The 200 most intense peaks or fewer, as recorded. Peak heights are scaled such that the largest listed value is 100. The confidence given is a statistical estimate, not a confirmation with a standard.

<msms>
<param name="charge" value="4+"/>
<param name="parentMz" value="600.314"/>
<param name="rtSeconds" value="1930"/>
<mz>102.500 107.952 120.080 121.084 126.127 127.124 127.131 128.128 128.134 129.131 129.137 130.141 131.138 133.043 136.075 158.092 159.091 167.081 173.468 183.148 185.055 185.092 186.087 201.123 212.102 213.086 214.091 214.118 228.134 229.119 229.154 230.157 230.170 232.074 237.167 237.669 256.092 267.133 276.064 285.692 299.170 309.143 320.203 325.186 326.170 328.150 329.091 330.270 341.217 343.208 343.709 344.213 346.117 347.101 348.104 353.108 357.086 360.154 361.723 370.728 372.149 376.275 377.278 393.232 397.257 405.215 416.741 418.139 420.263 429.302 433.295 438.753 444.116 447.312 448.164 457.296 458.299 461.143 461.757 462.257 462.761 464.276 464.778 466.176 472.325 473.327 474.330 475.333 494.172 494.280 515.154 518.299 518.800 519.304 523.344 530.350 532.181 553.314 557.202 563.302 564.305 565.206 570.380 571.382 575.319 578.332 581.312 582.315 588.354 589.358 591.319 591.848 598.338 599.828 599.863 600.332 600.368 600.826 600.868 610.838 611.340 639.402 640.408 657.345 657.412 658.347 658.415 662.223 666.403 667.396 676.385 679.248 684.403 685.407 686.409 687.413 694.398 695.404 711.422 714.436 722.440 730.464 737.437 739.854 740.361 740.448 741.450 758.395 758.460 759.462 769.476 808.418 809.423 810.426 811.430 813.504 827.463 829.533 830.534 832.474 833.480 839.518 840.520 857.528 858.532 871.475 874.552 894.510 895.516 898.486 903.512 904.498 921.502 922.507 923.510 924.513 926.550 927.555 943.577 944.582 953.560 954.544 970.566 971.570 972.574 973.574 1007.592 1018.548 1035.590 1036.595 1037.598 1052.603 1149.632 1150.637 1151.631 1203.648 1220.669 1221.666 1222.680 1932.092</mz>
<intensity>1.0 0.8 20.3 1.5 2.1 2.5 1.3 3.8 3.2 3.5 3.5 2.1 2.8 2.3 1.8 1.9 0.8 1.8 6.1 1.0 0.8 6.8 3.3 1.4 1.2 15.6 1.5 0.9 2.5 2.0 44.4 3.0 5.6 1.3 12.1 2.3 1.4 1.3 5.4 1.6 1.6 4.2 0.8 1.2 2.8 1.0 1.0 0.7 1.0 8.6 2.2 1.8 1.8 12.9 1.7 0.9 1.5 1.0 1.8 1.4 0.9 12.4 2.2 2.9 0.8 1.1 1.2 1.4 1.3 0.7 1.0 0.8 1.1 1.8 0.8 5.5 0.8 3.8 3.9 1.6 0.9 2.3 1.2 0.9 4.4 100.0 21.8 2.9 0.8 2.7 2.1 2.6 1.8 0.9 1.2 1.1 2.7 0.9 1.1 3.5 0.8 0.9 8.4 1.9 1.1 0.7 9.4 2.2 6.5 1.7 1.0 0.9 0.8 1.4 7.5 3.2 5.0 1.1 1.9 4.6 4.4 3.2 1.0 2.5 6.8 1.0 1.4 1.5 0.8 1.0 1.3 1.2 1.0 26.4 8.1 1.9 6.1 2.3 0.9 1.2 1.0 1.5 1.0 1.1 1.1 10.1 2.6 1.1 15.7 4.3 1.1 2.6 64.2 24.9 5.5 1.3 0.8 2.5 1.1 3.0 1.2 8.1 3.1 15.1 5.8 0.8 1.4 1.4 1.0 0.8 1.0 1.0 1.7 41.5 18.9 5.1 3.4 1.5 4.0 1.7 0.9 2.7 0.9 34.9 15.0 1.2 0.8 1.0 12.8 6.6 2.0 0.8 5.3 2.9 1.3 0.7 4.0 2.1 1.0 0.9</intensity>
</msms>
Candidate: (+229.16)-YTSLDLLNAC(+57.02)DAFPDPK(+229.16), 0.99
PTMs: a TMT 6/10/11-plex tag on the N-terminus, carbamidomethylation on C10 and a TMT 6/10/11-plex tag on K17
Elemental formula: C102[13C]8H170N22[15N]2O33S
Matched intensity: 62%
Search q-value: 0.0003
Neutral mass: 2397.227 Da
Annotation:
| m/z | ion |
|---|---|
| 120.080 | Imm-F |
| 121.084 | Imm-F iso1 |
| 126.127 | reporter |
| 127.124 | reporter |
| 127.131 | reporter |
| 128.128 | reporter |
| 128.134 | reporter |
| 129.131 | reporter |
| 129.137 | reporter |
| 130.141 | reporter |
| 131.138 | reporter |
| 133.043 | Imm-C(cam) |
| 136.075 | Imm-Y |
| 158.092 | int. NA-CO |
| 185.092 | int. PD-CO |
| 186.087 | int. NA |
| 201.123 | int. SL |
| 213.086 | int. PD |
| 214.091 | int. PD iso1 |
| 228.134 | int. LN |
| 229.119 | int. LD |
| 230.170 | whole tag |
| 232.074 | int. AC(+57.02) |
| 237.167 | y2++ |
| 237.669 | y2++ iso1 |
| 276.064 | int. C(+57.02)D |
| 299.170 | int. LNA |
| 341.217 | int. LLN |
| 343.208 | y4++ |
| 343.709 | y4++ iso1 |
| 344.213 | y4++ iso2 |
| 346.117 | int. NAC(+57.02) |
| 347.101 | int. AC(+57.02)D |
| 348.104 | int. AC(+57.02)D iso1 |
| 360.154 | int. FPD |
| 376.275 | y1+ |
| 377.278 | y1+ iso1 |
| 393.232 | b1+ |
| 416.741 | y5++ |
| 418.139 | int. AC(+57.02)DA |
| 461.143 | int. NAC(+57.02)D |
| 473.327 | y2+ |
| 474.330 | y2+ iso1 |
| 475.333 | y2+ iso2 |
| 494.172 | int. C(+57.02)DAF |
| 494.280 | b2+ |
| 553.314 | a3+ |
| 563.302 | b3-H2O+ |
| 564.305 | b3-H2O+ iso1 |
| 581.312 | b3+ |
| 582.315 | b3+ iso1 |
| 588.354 | y3+ |
| 589.358 | y3+ iso1 |
| 666.403 | a4+ |
| 667.396 | y4-H2O+ |
| 676.385 | b4-H2O+ |
| 685.407 | y4+ |
| 686.409 | y4+ iso1 |
| 687.413 | y4+ iso2 |
| 694.398 | b4+ |
| 695.404 | b4+ iso1 |
| 809.423 | b5+ |
| 810.426 | b5+ iso1 |
| 811.430 | b5+ iso2 |
| 832.474 | y5+ |
| 833.480 | y5+ iso1 |
| 894.510 | a6+ |
| 895.516 | a6+ iso1 |
| 903.512 | y6+ |
| 904.498 | b6-H2O+ |
| 922.507 | b6+ |
| 923.510 | b6+ iso1 |
| 924.513 | b6+ iso2 |
| 1007.592 | a7+ |
| 1035.590 | b7+ |
| 1036.595 | b7+ iso1 |
| 1037.598 | b7+ iso2 |
| 1149.632 | b8+ |
| 1150.637 | b8+ iso1 |
| 1151.631 | b8+ iso2 |
| 1203.648 | b9-NH3+ |
| 1220.669 | b9+ |
| 1221.666 | b9+ iso1 |

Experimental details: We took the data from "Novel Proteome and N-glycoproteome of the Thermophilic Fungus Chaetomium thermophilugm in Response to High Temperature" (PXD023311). The sample was sourced from Thermochaetoides thermophila. Conditions of this sample: strain: CGMCC 3.17990; material: mycelium; medium: CCM medium; time: 3 days growth; temperature: 30, 50 and 55 °C mixed in one TMT set; fraction: 1. The peptides come from proteins digested with trypsin. Data were collected with HCD fragmentation on Q Exactive Plus.